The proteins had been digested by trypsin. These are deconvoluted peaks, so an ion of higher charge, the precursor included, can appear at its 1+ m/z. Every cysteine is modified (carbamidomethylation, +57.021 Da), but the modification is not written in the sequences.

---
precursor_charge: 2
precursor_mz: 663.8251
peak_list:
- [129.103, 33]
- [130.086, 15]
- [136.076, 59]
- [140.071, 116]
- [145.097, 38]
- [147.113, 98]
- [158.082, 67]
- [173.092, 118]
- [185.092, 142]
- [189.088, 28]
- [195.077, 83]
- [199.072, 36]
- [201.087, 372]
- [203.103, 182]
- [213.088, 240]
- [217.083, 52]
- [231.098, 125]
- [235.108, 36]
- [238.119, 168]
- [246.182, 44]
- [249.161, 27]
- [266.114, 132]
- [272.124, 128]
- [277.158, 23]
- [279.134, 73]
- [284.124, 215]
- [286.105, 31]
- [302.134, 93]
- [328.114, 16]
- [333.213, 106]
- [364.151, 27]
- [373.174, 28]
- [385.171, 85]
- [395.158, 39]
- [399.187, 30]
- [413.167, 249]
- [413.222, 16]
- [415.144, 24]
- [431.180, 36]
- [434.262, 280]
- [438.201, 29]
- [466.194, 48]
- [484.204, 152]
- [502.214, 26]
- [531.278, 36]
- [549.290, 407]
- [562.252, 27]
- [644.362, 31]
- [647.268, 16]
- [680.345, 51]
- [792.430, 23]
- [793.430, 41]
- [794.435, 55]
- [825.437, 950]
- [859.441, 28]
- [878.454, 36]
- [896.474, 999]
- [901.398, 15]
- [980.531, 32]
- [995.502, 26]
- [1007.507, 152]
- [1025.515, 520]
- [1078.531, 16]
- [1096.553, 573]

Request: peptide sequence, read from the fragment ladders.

With m/z 663.8251 and charge 2+, the precursor has a neutral mass of 1325.636 Da.

For the y series, read from the C-terminus and start from water plus a proton (19.018):
y1 147.113: +128.095 = K
y2 246.182: +99.069 = V
y3 333.213: +87.031 = S
y4 434.262: +101.049 = T
y5 549.290: +115.028 = tentatively D
y7 825.437: +276.147 = a gap that fits L/I + Y (order open)
y8 896.474: +71.037 = A
y9 1025.515: +129.041 = E
y10 1096.553: +71.038 = A
From the last y ion up to MH+: 230.09 = a gap that fits E + T, or M + V (order open)

b series, read from the N-terminus, starting from a proton (1.007):
b2 231.098: +230.091 = a gap that fits E + T, or M + V (order open)
b3 302.134: +71.036 = A
b4 431.180: +129.046 = E
b5 502.214: +71.034 = A

Reading, N- to C-terminus: <gap 230.091>AEA<gap 276.147><gap 115.028>TSVK (unresolved stretches are given as masses).

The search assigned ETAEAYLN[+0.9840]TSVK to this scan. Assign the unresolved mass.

230.091 Da is ET, whose residues add up to 230.090.
276.147 Da is YL, whose residues add up to 276.147.
115.028 Da is N[+0.9840], whose residues add up to 115.027.
Its calculated mass is 1325.635 Da, and the precursor gives 1325.636.

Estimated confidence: near certain, 99%
Ion assignments: y1-H2O+ (129.103), y1-NH3+ (130.086), imm Y (136.076), internal TA-CO (145.097), y1+ (147.113), internal TA (173.092), internal TS (189.088), internal N[+0.9840]T-H2O (199.072), internal AE (201.087), a2+ (203.103), b2-H2O+ (213.088), internal N[+0.9840]T (217.083), b2+ (231.098), internal AY (235.108), y2+ (246.182), internal AEA (272.124), b3-H2O+ (284.124), b3+ (302.134), y3+ (333.213), internal EAY (364.151), internal TAEA (373.174), b4-H2O+ (413.167), y7++ (413.222), b4+ (431.180), y4+ (434.262), b5-H2O+ (484.204), b5+ (502.214), y5-H2O+ (531.278), y5+ (549.290), y6-H2O+ (644.362), b6-H2O+ (647.268), y7+ (825.437), y8+ (896.474), y9-H2O+ (1007.507), y9+ (1025.515), y10+ (1096.553)